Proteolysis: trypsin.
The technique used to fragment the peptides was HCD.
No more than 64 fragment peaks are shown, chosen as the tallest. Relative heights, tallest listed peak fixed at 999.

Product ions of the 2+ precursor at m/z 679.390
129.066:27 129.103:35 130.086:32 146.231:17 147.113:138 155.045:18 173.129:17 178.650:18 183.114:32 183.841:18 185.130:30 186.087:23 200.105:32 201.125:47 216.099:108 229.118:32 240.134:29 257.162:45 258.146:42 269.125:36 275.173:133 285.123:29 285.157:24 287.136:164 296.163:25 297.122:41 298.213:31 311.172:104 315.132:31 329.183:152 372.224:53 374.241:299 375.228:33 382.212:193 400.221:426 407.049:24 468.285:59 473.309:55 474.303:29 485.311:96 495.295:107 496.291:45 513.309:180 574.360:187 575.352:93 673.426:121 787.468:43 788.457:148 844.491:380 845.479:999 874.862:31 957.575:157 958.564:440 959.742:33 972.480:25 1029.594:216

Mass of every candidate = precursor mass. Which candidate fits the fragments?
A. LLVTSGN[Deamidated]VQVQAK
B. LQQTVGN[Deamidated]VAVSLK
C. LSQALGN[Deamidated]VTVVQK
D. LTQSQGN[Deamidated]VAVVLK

LSQALGN[Deamidated]VTVVQK, choice C.

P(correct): 99%
Fragment matches: 845.479 = y(8); 958.564 = y(9); 400.221 = b(4); 374.241 = y(3); 1029.594 = y(10); 382.212 = b(4)-18; 574.360 = y(5); 513.309 = b(5); 287.136 = SQA internal; 329.183 = b(3); 788.457 = y(7); 147.113 = y(1); 275.173 = y(2); 673.426 = y(6); 216.099 = SQ internal; 495.295 = b(5)-18; 311.172 = b(3)-18; 485.311 = a(5); 473.309 = y(4); 372.224 = a(4); 201.125 = b(2); 257.162 = y(2)-18; 258.146 = y(2)-17; 269.125 = SQA-18 internal; 129.103 = y(1)-18; 200.105 = QA internal; 183.114 = b(2)-18; 130.086 = y(1)-17; 185.130 = AL internal; 173.129 = a(2)